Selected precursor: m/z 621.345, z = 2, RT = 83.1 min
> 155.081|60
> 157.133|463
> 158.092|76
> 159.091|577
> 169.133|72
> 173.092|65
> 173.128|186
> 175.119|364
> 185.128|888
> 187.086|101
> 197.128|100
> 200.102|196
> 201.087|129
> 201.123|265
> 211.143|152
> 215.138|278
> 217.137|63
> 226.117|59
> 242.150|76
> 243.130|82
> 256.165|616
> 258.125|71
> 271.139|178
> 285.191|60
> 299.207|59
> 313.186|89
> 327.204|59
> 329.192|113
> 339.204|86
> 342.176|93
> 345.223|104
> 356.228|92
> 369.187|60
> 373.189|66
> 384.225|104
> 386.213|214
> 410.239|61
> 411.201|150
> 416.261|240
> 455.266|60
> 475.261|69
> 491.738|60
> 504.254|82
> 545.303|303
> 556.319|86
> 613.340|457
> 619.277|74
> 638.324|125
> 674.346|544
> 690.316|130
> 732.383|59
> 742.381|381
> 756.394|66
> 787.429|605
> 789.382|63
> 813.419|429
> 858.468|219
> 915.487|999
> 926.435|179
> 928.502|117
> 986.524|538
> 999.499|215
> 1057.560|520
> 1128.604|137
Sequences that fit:
1. LAAAGALEEAGLR | firm, 99%
PTMs: none
Taxon: Ruegeria pomeroyi
Ions assigned:
> 155.081|60 unassigned
> 157.133|463 a2
> 158.092|76 y1-NH3
> 159.091|577 unassigned
> 169.133|72 unassigned
> 173.092|65 internal EA-CO
> 173.128|186 unassigned
> 175.119|364 y1
> 185.128|888 b2
> 187.086|101 unassigned
> 197.128|100 unassigned
> 200.102|196 internal AAG
> 201.087|129 internal EA
> 201.123|265 unassigned
> 211.143|152 unassigned
> 215.138|278 unassigned
> 217.137|63 unassigned
> 226.117|59 unassigned
> 242.150|76 internal GAL
> 243.130|82 unassigned
> 256.165|616 b3
> 258.125|71 unassigned
> 271.139|178 internal AAAG
> 285.191|60 unassigned
> 299.207|59 a4
> 313.186|89 internal AGAL
> 327.204|59 b4
> 329.192|113 unassigned
> 339.204|86 unassigned
> 342.176|93 unassigned
> 345.223|104 y3
> 356.228|92 a5
> 369.187|60 unassigned
> 373.189|66 unassigned
> 384.225|104 b5
> 386.213|214 unassigned
> 410.239|61 unassigned
> 411.201|150 unassigned
> 416.261|240 y4
> 455.266|60 unassigned
> 475.261|69 unassigned
> 491.738|60 unassigned
> 504.254|82 unassigned
> 545.303|303 y5
> 556.319|86 unassigned
> 613.340|457 unassigned
> 619.277|74 unassigned
> 638.324|125 unassigned
> 674.346|544 y6
> 690.316|130 unassigned
> 732.383|59 unassigned
> 742.381|381 unassigned
> 756.394|66 unassigned
> 787.429|605 y7
> 789.382|63 unassigned
> 813.419|429 unassigned
> 858.468|219 y8
> 915.487|999 y9
> 926.435|179 unassigned
> 928.502|117 unassigned
> 986.524|538 y10
> 999.499|215 unassigned
> 1057.560|520 y11
> 1128.604|137 y12
Likely also present: ELWAEGGIGPGR [z=2] - 329.192 is y3 | 386.213 is y4 | 556.319 is y6 | 613.340 is y7 | 742.381 is y8 | 813.419 is y9 | 999.499 is y10

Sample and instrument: The study's record names Alteromonas macleodii and Ruegeria pomeroyi DSS-3. Proteolysis: trypsin. The measurements were made on Orbitrap Fusion.